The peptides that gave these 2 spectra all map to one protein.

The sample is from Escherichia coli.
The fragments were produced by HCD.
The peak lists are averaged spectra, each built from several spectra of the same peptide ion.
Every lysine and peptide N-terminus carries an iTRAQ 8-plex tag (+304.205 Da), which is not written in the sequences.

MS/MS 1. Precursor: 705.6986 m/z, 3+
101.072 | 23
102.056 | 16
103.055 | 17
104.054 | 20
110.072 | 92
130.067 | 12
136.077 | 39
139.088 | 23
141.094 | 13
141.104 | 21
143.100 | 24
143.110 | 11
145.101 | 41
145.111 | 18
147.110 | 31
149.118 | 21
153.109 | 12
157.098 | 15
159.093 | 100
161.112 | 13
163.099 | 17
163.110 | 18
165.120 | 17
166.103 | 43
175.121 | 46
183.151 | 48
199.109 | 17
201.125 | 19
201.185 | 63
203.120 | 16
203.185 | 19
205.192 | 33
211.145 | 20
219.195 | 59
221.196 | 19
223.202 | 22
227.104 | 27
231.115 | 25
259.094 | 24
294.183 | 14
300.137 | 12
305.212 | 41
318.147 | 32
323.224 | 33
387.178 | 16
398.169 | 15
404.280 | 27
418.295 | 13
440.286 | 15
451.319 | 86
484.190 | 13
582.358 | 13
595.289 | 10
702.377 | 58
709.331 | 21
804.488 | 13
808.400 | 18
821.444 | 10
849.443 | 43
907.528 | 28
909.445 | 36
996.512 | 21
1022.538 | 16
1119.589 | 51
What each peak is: 702.377 (b4), 1119.589 (y9), 175.121 (y1), 849.443 (b5), 305.212 (cleaved tag), 136.077 (imm Y), 909.445 (y7), 101.072 (imm Q), 709.331 (y5), 996.512 (b6), 808.400 (y6), 1022.538 (y8), 102.056 (imm E), 595.289 (y4), 821.444 (a5)
Ranked matches:
  PGQDFFPLTVNYQER (confidence 0.99)

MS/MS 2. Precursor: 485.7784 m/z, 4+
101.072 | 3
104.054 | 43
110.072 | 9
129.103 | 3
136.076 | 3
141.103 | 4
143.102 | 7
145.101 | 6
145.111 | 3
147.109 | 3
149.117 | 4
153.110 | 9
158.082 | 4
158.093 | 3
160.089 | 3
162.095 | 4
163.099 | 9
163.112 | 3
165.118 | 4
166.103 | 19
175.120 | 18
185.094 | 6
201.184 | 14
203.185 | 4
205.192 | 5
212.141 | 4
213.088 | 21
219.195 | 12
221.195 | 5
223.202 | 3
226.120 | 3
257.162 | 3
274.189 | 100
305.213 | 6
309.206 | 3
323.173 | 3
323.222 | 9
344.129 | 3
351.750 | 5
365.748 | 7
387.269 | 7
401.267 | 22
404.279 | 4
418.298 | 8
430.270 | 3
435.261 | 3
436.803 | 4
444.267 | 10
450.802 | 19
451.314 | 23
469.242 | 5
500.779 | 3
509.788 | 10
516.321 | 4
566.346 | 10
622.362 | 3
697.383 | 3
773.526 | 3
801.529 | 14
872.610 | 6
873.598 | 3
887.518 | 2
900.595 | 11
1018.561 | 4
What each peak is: 104.054 (imm M), 401.267 (b5++), 450.802 (b6++), 801.529 (b5), 900.595 (b6), 566.346 (y2), 365.748 (b4++), 305.213 (cleaved tag), 872.610 (a6), 516.321 (b7++), 773.526 (a5), 873.598 (a6 13C), 309.206 (b3++), 622.362 (b9++), 344.129 (int MPD), 697.383 (y3)
Ranked matches:
  RGVLAVMPDMDK (confidence 0.99)

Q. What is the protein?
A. Polyribonucleotide nucleotidyltransferase (pnp, P05055).

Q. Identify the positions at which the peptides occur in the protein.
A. PGQDFFPLTVNYQER (52-66), RGVLAVMPDMDK (409-420).

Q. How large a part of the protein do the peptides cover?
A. They account for 27 of the protein's 711 residues (4%).